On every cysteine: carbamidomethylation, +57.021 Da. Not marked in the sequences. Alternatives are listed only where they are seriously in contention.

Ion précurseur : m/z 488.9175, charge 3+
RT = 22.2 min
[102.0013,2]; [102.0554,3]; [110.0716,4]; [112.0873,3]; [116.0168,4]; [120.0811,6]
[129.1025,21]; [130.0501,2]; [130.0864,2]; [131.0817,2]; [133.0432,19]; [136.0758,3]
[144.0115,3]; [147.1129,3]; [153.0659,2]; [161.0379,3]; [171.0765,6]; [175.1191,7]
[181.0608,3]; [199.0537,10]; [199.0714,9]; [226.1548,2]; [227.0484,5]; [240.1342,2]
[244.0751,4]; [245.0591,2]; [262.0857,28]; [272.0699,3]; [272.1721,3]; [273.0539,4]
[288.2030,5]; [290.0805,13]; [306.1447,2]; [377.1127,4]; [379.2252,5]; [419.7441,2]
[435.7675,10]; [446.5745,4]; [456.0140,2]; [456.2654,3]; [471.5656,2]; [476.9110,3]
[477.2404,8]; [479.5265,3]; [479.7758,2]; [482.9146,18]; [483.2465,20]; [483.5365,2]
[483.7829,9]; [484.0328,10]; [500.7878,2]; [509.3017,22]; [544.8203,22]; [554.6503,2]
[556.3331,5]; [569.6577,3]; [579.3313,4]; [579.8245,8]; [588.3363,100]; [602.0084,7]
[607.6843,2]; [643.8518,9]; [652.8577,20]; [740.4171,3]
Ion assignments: y1 +R 175.1191, y2 +P 272.1721, y6^2+ 379.2252, y7^2+ +L 435.7675, y8^2+ +F 509.3017, y9^2+ +A 544.8203, y10^2+ +S 588.3363, y11^2+ +E 652.8577, b2 +CE 290.0805, b3 +S 377.1127, y6-17 740.4171, y8-17^2+ 500.7878, y10-18^2+ 579.3313, y10-17^2+ 579.8245, y11-18^2+ 643.8518, b2-18 272.0699, a1 133.0432, a2 262.0857, prec-18^3+ 482.9146, prec-17^3+ 483.2465, internal SAF 306.1447, immonium E 102.0554, immonium R-17 112.0873, immonium F 120.0811
Candidates, best first:
1) CESAFLSKRNPR	confident, 99%
Mods: only the fixed ones
Chemical formula: C61H101N21O19S
Monoisotopic mass: 1463.7303 Da
Precursor mass error: +0.2 ppm
Matched intensity: 66%
Protein: Large ribosomal subunit protein eL24 (RPL24, P83731)
Species: Homo sapiens

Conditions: Taxonomy: Homo sapiens. Experimental condition: strain: K562; material: nuclear fraction; extract: total protein; method: nanoLC-MS/MS Q Exactive Plus, data-dependent; fraction: unfractionated. Protease used: trypsin. Fragmentation used: HCD.